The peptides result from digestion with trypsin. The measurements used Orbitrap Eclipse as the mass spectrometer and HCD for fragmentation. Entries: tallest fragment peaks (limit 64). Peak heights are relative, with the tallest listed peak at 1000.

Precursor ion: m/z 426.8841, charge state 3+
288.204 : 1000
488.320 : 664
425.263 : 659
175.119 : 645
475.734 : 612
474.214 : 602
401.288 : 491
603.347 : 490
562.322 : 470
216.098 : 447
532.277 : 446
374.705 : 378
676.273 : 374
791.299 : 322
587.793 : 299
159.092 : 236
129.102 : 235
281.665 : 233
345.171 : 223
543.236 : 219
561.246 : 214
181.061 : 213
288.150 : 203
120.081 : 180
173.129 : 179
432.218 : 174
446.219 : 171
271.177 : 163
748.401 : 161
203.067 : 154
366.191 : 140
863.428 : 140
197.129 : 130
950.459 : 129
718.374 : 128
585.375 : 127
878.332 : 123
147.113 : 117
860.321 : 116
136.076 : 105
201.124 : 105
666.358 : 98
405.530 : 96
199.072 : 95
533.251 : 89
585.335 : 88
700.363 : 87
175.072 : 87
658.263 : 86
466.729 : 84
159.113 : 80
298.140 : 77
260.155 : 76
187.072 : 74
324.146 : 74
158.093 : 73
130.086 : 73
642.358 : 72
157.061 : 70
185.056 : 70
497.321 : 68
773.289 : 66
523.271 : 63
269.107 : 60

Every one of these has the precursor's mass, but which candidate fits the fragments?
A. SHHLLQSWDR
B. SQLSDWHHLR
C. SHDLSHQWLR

Candidate B.

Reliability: high
Ion assignments:
158.093 → y1-NH3
159.092 → imm W
173.129 → LS-CO internal
175.072 → SD-CO internal
175.119 → y1
185.056 → SD-H2O internal
199.072 → b2-NH3
201.124 → LS internal
203.067 → SD internal
216.098 → b2
271.177 → y2-NH3
281.665 → y4^2
288.204 → y2
324.146 → WH internal
366.191 → y5-NH3^2
374.705 → y5^2
425.263 → y3
432.218 → y6^2
466.729 → y7-H2O^2
475.734 → y7^2
523.271 → y8-H2O^2
532.277 → y8^2
562.322 → y4
587.793 → y9-NH3^2
748.401 → y5
863.428 → y6
950.459 → y7
Another precursor seems to contribute: RMGESDDSILR [z=3] - b2 288.150, b3 345.171, y3 401.288, b4 474.214, y4 488.320, b5 561.246, y5 603.347, b6 676.273, y6 718.374, b7 791.299, b8 878.332